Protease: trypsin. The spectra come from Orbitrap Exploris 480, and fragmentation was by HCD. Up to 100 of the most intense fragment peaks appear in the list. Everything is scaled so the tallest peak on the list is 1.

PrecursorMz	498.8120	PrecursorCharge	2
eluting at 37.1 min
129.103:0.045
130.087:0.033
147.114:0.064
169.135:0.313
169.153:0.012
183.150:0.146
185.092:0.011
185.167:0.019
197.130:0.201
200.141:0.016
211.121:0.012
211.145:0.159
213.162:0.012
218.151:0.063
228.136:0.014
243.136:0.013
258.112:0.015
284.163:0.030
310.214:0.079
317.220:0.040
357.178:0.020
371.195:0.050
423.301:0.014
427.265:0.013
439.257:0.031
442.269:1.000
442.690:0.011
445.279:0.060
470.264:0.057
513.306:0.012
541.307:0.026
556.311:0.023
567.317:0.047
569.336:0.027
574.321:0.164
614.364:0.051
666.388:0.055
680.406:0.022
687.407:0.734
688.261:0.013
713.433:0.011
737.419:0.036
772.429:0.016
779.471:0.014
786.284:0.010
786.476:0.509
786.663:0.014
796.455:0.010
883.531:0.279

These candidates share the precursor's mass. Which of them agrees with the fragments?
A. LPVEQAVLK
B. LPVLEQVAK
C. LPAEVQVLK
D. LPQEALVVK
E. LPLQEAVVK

Chosen: B (LPVLEQVAK). Totals of matched b and y ions: 10 for A, 14 for B, 6 for C, 5 for D and 5 for E.

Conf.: firm, 99%
Marked peaks: 129.10 y1-H2O, 130.09 y1-NH3, 147.11 y1, 169.14 int. PV-CO, 183.15 a2, 185.17 int. VL-CO, 197.13 int. PV, 200.14 y2-H2O, 211.15 b2, 213.16 int. VL, 218.15 y2, 228.14 int. QV, 243.14 int. LE, 258.11 int. EQ, 310.21 b3, 317.22 y3, 357.18 int. EQV, 371.20 int. LEQ, 423.30 b4, 439.26 int. PVLE, 442.27 y8++, 445.28 y4, 470.26 int. VLEQ, 556.31 y5-H2O, 567.32 int. PVLEQ, 574.32 y5, 666.39 int. PVLEQV, 680.41 b6, 687.41 y6, 779.47 b7, 786.48 y7, 883.53 y8